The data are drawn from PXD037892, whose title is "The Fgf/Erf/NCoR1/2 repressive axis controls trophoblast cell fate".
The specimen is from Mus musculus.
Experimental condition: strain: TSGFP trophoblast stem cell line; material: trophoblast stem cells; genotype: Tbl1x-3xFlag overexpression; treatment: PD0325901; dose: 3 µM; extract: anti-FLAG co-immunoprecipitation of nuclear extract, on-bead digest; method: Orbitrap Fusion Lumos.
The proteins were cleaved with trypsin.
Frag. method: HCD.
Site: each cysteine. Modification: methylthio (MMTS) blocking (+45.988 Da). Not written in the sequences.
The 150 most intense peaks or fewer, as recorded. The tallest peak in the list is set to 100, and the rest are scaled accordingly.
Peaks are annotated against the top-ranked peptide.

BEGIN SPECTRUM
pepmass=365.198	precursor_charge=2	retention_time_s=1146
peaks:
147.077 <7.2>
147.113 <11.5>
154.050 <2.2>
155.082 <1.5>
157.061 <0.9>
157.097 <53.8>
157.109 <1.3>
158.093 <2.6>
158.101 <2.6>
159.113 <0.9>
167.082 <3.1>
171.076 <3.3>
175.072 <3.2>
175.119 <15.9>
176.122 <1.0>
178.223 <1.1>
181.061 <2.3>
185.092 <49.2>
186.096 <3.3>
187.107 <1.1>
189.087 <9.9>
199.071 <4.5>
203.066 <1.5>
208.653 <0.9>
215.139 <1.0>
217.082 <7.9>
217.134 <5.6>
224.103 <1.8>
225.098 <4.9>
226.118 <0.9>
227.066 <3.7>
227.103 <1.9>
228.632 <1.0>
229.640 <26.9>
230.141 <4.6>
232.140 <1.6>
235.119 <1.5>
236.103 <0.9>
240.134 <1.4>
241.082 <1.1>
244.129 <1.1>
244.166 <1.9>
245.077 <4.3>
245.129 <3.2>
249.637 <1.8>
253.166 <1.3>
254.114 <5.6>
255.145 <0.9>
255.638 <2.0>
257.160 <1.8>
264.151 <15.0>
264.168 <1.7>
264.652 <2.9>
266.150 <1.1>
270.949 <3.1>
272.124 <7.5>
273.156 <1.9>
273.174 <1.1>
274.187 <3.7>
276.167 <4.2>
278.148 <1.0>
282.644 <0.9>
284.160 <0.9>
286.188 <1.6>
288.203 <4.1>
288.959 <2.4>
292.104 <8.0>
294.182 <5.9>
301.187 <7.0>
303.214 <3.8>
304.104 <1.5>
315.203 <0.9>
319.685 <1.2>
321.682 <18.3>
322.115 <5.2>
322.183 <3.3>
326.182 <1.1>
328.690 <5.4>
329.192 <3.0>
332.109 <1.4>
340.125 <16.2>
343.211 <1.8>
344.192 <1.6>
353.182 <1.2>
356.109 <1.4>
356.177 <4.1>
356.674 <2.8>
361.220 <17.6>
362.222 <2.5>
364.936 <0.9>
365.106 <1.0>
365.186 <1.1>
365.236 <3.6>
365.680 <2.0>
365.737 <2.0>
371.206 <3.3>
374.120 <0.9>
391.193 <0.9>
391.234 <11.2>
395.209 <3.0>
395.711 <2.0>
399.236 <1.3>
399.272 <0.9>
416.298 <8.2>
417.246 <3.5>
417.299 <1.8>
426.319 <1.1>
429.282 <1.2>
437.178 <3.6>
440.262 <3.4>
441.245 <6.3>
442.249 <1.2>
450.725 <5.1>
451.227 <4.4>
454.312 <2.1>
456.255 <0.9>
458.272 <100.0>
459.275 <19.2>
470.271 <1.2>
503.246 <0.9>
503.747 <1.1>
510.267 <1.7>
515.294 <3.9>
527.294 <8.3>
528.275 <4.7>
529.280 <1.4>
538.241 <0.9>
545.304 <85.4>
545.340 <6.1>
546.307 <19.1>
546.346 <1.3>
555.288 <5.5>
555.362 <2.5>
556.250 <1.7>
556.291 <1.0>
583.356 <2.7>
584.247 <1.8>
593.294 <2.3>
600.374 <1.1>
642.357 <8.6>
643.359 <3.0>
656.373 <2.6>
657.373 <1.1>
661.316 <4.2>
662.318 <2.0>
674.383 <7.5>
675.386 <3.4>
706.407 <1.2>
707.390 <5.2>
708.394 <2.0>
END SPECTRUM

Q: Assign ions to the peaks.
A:
| m/z | ion |
|---|---|
| 175.119 | y1 |
| 274.187 | y2 |
| 361.220 | y3 |
| 458.272 | y4 |
| 229.640 | y4^2 |
| 545.304 | y5 |
| 273.156 | y5^2 |
| 642.357 | y6 |
| 321.682 | y6^2 |
| 185.092 | b2 |
| 272.124 | b3 |
| 157.109 | y1-18 |
| 158.093 | y1-17 |
| 257.160 | y2-17 |
| 343.211 | y3-18 |
| 344.192 | y3-17 |
| 440.262 | y4-18 |
| 441.245 | y4-17 |
| 527.294 | y5-18 |
| 528.275 | y5-17 |
| 264.151 | y5-18^2 |
| 167.082 | b2-18 |
| 254.114 | b3-18 |
| 157.097 | a2 |
| 244.129 | a3 |
| 159.113 | internal SV-28 |
| 187.107 | internal SV |
| 266.150 | internal PSV-18 |
| 284.160 | internal PSV |
| 158.101 | a2 M+1 |
| 176.122 | y1 M+1 |
| 186.096 | b2 M+1 |
| 230.141 | y4^2 M+1 |
| 264.652 | y5-18^2 M+1 |
| 322.183 | y6^2 M+1 |
| 362.222 | y3 M+1 |
| 442.249 | y4-17 M+1 |
| 459.275 | y4 M+1 |
| 529.280 | y5-17 M+1 |
| 546.307 | y5 M+1 |
| 643.359 | y6 M+1 |

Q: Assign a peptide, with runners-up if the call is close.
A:
#1 SPSPSVR, 99%

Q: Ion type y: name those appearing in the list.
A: y1, y2, y3, y4, y5 and y6.

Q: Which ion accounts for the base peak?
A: Ion: y4. m/z: 458.272. Corresponds to the last 4 residues (PSVR), charge 1+.